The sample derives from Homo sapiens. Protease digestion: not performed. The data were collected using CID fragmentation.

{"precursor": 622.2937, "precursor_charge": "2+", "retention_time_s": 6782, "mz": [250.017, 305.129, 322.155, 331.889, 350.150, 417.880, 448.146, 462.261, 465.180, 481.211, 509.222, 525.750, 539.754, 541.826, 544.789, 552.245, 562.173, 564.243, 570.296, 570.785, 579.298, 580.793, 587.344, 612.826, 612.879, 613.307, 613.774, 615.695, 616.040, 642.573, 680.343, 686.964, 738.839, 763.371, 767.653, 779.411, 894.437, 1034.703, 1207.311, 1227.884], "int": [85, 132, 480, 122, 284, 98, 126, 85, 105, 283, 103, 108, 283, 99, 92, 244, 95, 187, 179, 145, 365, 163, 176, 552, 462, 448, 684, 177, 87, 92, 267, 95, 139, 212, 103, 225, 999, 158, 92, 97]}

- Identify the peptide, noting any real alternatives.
  #1 WYDVKAPAM[+15.9949]F - confident, 99%

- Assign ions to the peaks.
  481.211 y4 | 552.245 y5 | 680.343 y6 | 779.411 y7 | 894.437 y8 | 350.150 b2 | 465.180 b3 | 564.243 b4 | 763.371 b6 | 539.754 b9++ | 322.155 a2 | 613.774 precursor-NH3++

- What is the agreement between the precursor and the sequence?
  The calculated m/z is 622.2944, so the error is -1.2 ppm.

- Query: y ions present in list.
  y4, y5, y6, y7 and y8.

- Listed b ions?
  b2, b3, b4, b6 and b9.

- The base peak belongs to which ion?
  The signal at m/z 894.437 is annotated y8: the last 8 residues (DVKAPAMF), charge 1+.